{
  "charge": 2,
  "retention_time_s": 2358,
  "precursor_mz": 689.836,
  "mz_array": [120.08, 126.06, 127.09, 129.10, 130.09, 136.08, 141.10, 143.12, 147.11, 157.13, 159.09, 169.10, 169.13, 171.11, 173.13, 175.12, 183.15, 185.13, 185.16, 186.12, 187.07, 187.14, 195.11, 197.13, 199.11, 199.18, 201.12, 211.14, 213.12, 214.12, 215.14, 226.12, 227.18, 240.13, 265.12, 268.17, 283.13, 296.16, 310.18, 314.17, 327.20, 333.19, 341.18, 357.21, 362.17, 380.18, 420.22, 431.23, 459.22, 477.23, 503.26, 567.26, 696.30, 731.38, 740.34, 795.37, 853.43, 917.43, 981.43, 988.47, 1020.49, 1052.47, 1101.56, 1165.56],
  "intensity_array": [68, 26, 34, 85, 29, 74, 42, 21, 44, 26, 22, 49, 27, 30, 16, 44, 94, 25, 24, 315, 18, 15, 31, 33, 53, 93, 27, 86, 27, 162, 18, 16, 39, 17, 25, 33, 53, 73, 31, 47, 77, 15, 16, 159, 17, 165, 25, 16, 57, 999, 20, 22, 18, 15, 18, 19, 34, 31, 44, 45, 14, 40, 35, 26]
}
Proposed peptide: NVLAGEVEM(+15.99)SWK (confident)
Modifications: oxidation on M9 | Formula: C60H95N15O20S | Share of listed intensity explained: 29% | Bonds covered: 9 of 11 | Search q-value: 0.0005 | Source protein: Villin-1 (Vil1, Q62468) | Position in protein: 147-158 | Order not shown by the fragments: N1-V2, G5-E6
Peak assignments: y1 (147.11); y2 (333.19); y3 (420.22); y4 (567.26); y5 (696.30); y6 (795.37); y8 (981.43); y9 (1052.47); y10 (1165.56); b2 (214.12); b3 (327.20); y1-H2O (129.10); y1-NH3 (130.09); y4-CH4SO (503.26); y6-CH4SO (731.38); y8-CH4SO (917.43); y9-CH4SO (988.47); y10-CH4SO (1101.56); b3-NH3 (310.18); a2 (186.12); imm. W (159.09)

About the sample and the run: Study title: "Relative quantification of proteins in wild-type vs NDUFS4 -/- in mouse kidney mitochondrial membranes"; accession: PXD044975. In terms of species, the sample is from Mus musculus. Experimental condition: material: kidney mitochondrial membranes; genotype: wild type; health: healthy; time: age 4-5 weeks. Enzymatic digestion was performed using trypsin. Recorded with HCD fragmentation (instrument: Q Exactive HF).